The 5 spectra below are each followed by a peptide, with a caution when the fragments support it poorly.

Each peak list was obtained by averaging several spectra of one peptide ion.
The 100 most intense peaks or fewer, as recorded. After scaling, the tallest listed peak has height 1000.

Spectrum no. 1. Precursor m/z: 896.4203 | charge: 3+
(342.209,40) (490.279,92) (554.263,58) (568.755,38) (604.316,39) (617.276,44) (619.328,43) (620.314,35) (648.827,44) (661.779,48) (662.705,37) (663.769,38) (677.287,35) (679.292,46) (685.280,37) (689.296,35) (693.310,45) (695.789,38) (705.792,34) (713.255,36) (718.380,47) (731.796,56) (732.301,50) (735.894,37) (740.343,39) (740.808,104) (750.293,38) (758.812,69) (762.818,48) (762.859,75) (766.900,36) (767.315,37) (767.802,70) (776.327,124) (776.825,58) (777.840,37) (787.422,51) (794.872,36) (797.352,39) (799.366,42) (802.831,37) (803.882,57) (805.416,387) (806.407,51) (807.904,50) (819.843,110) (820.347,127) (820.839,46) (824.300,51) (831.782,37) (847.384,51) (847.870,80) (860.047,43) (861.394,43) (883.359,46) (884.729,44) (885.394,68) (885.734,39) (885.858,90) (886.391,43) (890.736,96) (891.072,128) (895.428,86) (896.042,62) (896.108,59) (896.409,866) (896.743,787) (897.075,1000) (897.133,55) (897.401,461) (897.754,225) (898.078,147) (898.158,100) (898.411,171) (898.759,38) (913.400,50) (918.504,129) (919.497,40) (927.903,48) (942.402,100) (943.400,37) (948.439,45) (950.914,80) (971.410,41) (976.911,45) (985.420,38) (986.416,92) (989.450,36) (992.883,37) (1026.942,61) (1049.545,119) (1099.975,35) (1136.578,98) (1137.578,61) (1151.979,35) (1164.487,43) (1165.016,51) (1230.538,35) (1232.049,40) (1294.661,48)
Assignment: LNEGAAHGPTESNN(deam)SASMLSVETIEK - uncertain; else LNEGAAHGPTESN(deam)NSASMLSVETIEK - uncertain
The site of the modification is ambiguous.
Fragment ions, assuming the first:
- 490.279: y4
- 619.328: y5
- 718.380: y6
- 805.416: y7
- 918.504: y8
- 1049.545: y9
- 1136.578: y10
- 604.316: y11++
- 1294.661: y12
- 1230.538: y24++
- 693.310: b7
- 847.384: b9
- 948.439: b10
- 1164.487: b12
- 740.808: b15++
- 776.327: b16++
- 819.843: b17++
- 985.420: b20++
- 787.422: y7-H2O
- 797.352: y15-NH3++
- 861.394: y16-H2O++
- 989.450: y19-NH3++
- 731.796: b15-H2O++
- 767.315: b16-H2O++
- 767.802: b16-NH3++
- 976.911: b20-NH3++
- 890.736: parent-NH3+++
- 896.409: parent+++
- 732.301: b15-H2O++ isotope
- 776.825: b16++ isotope
- 806.407: y7 isotope
- 820.347: b17++ isotope
- 820.839: b17++ 2nd isotope
- 891.072: parent-NH3+++ isotope
- 896.743: parent+++ isotope
- 897.075: parent+++ 2nd isotope
- 897.401: parent+++ 3rd isotope
- 919.497: y8 isotope
- 1137.578: y10 isotope

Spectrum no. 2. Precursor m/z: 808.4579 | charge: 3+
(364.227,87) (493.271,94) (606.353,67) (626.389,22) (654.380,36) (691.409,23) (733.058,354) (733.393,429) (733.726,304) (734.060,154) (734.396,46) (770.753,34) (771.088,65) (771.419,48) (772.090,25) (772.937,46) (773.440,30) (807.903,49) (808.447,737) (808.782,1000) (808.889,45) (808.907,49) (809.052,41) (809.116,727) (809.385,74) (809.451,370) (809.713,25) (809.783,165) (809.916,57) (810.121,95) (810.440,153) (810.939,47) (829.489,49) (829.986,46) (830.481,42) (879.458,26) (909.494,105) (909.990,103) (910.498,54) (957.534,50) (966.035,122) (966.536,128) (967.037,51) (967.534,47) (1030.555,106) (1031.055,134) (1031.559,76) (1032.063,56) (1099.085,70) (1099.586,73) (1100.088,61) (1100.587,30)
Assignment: LIHELC(cam)LYVLSATQRPQLIR - probable
Fragment ions:
- 626.389: y5
- 691.409: y12++
- 772.937: y13++
- 909.494: y15++
- 966.035: y16++
- 1030.555: y17++
- 1099.085: y18++
- 733.058: y18+++
- 770.753: y19+++
- 364.227: b3
- 493.271: b4
- 606.353: b5
- 879.458: b7
- 808.447: parent+++
- 733.393: y18+++ isotope
- 733.726: y18+++ 2nd isotope
- 734.060: y18+++ 3rd isotope
- 771.088: y19+++ isotope
- 771.419: y19+++ 2nd isotope
- 773.440: y13++ isotope
- 808.782: parent+++ isotope
- 909.990: y15++ isotope
- 910.498: y15++ 2nd isotope
- 966.536: y16++ isotope
- 967.037: y16++ 2nd isotope
- 967.534: y16++ 3rd isotope
- 1031.055: y17++ isotope
- 1031.559: y17++ 2nd isotope
- 1032.063: y17++ 3rd isotope
- 1099.586: y18++ isotope
- 1100.088: y18++ 2nd isotope
- 1100.587: y18++ 3rd isotope

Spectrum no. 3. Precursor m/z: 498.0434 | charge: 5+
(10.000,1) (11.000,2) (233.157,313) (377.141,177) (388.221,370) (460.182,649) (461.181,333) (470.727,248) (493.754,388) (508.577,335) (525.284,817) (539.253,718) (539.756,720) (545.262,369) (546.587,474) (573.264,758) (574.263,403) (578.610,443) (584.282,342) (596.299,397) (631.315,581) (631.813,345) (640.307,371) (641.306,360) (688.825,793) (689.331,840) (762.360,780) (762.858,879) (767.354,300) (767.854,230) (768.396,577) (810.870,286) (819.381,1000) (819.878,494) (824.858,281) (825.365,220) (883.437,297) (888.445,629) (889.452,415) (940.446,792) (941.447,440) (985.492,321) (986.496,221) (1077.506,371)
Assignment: MVNN(deam)IYLNFDALHGDKDHGGVR - uncertain; else MVN(deam)NIYLNFDALHGDKDHGGVR - uncertain
The site of the modification is ambiguous.
Fragment ions, assuming the first:
- 388.221: y4
- 525.284: y5
- 640.307: y6
- 768.396: y7
- 883.437: y8
- 940.446: y9
- 470.727: y9++
- 1077.506: y10
- 539.253: y10++
- 631.315: y12++
- 688.825: y13++
- 762.360: y14++
- 508.577: y14+++
- 819.381: y15++
- 546.587: y15+++
- 584.282: y16+++
- 460.182: b4
- 573.264: b5
- 810.870: y15-NH3++
- 545.262: a5
- 377.141: internal NFD
- 461.181: b4 isotope
- 539.756: y10++ isotope
- 574.263: b5 isotope
- 631.813: y12++ isotope
- 689.331: y13++ isotope
- 762.858: y14++ isotope
- 819.878: y15++ isotope
- 941.447: y9 isotope

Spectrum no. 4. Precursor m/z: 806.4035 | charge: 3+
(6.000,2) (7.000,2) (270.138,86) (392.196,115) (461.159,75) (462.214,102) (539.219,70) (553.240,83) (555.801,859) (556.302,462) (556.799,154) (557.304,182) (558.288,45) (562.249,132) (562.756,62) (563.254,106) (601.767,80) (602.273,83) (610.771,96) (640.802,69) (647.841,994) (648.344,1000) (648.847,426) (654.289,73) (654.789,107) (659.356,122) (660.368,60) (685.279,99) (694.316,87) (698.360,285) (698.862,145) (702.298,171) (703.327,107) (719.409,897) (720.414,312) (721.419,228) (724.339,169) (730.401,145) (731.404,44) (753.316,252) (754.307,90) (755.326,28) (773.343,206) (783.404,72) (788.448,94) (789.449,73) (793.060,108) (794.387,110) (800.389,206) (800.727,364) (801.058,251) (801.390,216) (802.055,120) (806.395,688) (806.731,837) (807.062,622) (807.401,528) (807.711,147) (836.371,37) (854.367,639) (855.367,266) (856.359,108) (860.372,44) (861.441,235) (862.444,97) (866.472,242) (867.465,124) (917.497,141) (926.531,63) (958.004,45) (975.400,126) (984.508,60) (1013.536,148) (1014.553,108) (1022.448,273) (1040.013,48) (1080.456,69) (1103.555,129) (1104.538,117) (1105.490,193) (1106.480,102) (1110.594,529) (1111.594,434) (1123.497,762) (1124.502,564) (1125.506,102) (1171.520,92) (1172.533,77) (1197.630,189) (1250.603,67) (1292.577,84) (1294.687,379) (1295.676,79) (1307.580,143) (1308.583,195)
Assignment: (ac)-MEEAHLTPATPSPFFPLAGPHK - probable
Fragment ions:
- 719.409: y7
- 866.472: y8
- 1013.536: y9
- 1110.594: y10
- 555.801: y10++
- 1197.630: y11
- 1294.687: y12
- 647.841: y12++
- 698.360: y13++
- 958.004: y18++
- 753.316: b6
- 854.367: b7
- 1022.448: b9
- 1123.497: b10
- 562.249: b10++
- 610.771: b11++
- 1307.580: b12
- 654.289: b12++
- 984.508: y19-H2O++
- 1105.490: b10-H2O
- 553.240: b10-H2O++
- 601.767: b11-H2O++
- 800.389: parent-H2O+++
- 800.727: parent-NH3+++
- 806.395: parent+++
- 270.138: internal TPA
- 392.196: internal PFF
- 556.302: y10++ isotope
- 556.799: y10++ 2nd isotope
- 557.304: y10++ 3rd isotope
- 562.756: b10++ isotope
- 602.273: b11-H2O++ isotope
- 648.344: y12++ isotope
- 648.847: y12++ 2nd isotope
- 654.789: b12++ isotope
- 698.862: y13++ isotope
- 720.414: y7 isotope
- 721.419: y7 2nd isotope
- 754.307: b6 isotope
- 801.058: parent-NH3+++ isotope
- 801.390: parent-NH3+++ 2nd isotope
- 806.731: parent+++ isotope
- 807.062: parent+++ 2nd isotope
- 807.401: parent+++ 3rd isotope
- 855.367: b7 isotope
- 856.359: b7 2nd isotope
- 867.465: y8 isotope
- 1014.553: y9 isotope
- 1106.480: b10-H2O isotope
- 1111.594: y10 isotope
- 1124.502: b10 isotope
- 1125.506: b10 2nd isotope
- 1295.676: y12 isotope
- 1308.583: b12 isotope

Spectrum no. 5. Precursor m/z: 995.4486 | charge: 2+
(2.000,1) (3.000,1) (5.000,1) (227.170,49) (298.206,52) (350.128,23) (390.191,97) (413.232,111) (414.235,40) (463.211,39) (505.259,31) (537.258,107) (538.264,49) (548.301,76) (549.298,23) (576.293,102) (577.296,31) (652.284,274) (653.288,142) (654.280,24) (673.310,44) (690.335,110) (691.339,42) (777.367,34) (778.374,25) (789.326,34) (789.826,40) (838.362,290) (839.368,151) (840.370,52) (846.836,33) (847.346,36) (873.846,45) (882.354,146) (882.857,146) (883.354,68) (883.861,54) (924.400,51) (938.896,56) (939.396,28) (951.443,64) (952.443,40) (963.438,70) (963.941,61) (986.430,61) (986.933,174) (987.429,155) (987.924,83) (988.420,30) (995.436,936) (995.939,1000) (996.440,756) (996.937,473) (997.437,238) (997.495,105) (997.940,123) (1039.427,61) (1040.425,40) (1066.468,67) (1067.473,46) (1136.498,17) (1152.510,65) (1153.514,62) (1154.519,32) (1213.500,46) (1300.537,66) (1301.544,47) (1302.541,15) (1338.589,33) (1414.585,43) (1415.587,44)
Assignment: LIADYNSM(ox)DIWDFNEK - secure
Fragment ions:
- 390.191: y3
- 537.258: y4
- 652.284: y5
- 838.362: y6
- 951.443: y7
- 1066.468: y8
- 1213.500: y9
- 1300.537: y10
- 1414.585: y11
- 789.326: y12++
- 846.836: y13++
- 882.354: y14++
- 938.896: y15++
- 227.170: b2
- 298.206: b3
- 413.232: b4
- 576.293: b5
- 690.335: b6
- 777.367: b7
- 924.400: b8
- 1039.427: b9
- 1152.510: b10
- 1338.589: b11
- 873.846: y14-NH3++
- 673.310: b6-NH3
- 548.301: a5
- 963.438: parent-CH4SO++
- 986.430: parent-H2O++
- 986.933: parent-NH3++
- 995.436: parent++
- 350.128: internal ADY
- 463.211: internal IADY
- 414.235: b4 isotope
- 538.264: y4 isotope
- 549.298: a5 isotope
- 577.296: b5 isotope
- 653.288: y5 isotope
- 691.339: b6 isotope
- 778.374: b7 isotope
- 789.826: y12++ isotope
- 839.368: y6 isotope
- 840.370: y6 2nd isotope
- 847.346: y13++ isotope
- 882.857: y14++ isotope
- 883.354: y14++ 2nd isotope
- 883.861: y14++ 3rd isotope
- 939.396: y15++ isotope
- 952.443: y7 isotope
- 963.941: parent-CH4SO++ isotope
- 987.429: parent-NH3++ isotope
- 987.924: parent-NH3++ 2nd isotope
- 988.420: parent-NH3++ 3rd isotope
- 995.939: parent++ isotope
- 996.440: parent++ 2nd isotope
- 996.937: parent++ 3rd isotope
- 1040.425: b9 isotope
- 1067.473: y8 isotope
- 1153.514: b10 isotope
- 1154.519: b10 2nd isotope
- 1301.544: y10 isotope
- 1302.541: y10 2nd isotope
- 1415.587: y11 isotope

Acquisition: The analysed material came from Zea mays. Fragmentation: CID.